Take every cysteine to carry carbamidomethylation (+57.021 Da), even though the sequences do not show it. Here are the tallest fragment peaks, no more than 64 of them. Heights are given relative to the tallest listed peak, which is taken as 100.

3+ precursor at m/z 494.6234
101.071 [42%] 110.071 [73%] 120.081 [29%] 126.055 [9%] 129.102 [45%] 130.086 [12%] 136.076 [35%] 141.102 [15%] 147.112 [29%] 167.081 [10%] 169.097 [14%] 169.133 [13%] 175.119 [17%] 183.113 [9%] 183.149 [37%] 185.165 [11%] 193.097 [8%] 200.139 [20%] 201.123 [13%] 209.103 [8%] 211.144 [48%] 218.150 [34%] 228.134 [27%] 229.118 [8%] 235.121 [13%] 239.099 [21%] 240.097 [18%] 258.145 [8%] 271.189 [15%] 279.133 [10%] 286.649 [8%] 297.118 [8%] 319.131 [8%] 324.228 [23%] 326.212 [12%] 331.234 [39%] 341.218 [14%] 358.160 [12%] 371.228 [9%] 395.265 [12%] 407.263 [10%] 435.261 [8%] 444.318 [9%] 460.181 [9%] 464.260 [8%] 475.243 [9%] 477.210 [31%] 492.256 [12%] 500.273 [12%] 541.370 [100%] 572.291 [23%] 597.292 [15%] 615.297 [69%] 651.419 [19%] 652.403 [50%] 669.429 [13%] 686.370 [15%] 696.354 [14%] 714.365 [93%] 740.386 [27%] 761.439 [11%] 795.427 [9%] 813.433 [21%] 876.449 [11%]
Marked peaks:
mz,ion
147.112,y(1)+ +K
218.150,y(2)+ +A
331.234,y(3)+ +I
444.318,y(4)+ +I
541.370,y(5)+ +P
271.189,y(5)++
669.429,y(6)+ +Q
258.145,b(2)+ +KE
371.228,b(3)+ +L
500.273,b(4)+ +E
615.297,b(5)+ +D
714.365,b(6)+ +V
813.433,b(7)+ +V
129.102,y(1)-H2O+
130.086,y(1)-NH3+
200.139,y(2)-H2O+
201.123,y(2)-NH3+
652.403,y(6)-NH3+
597.292,b(5)-H2O+
696.354,b(6)-H2O+
795.427,b(7)-H2O+
686.370,a(6)+
183.149,internal PI-CO
211.144,internal PI
228.134,internal VQ
324.228,internal PII
358.160,internal LED
395.265,internal PIIA
101.071,immonium Q
Peptide call: KELEDVVQPIIAK
Match confidence: 0.99
Lower-ranked matches: none
Calculated monoisotopic mass: 1480.8501 Da
Matched intensity: 61%
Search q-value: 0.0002
Source protein: AAEL017349-PA (AaeL_AAEL017349, J9E9U8)
Position in protein: 621-633
Species: Aedes aegypti
Observed mass: 1480.848 Da
Order taken from the database: K1-E2

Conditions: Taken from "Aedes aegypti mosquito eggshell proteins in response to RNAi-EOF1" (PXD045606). The sample was taken from Aedes aegypti aegypti. Conditions of this sample: material: eggshell from mature ovarian follicles; extract: 6 M guanidine hydrochloride extraction, gel band; time: 4 days after blood meal. Enzyme: trypsin. What were the spectra measured on? Q Exactive Plus.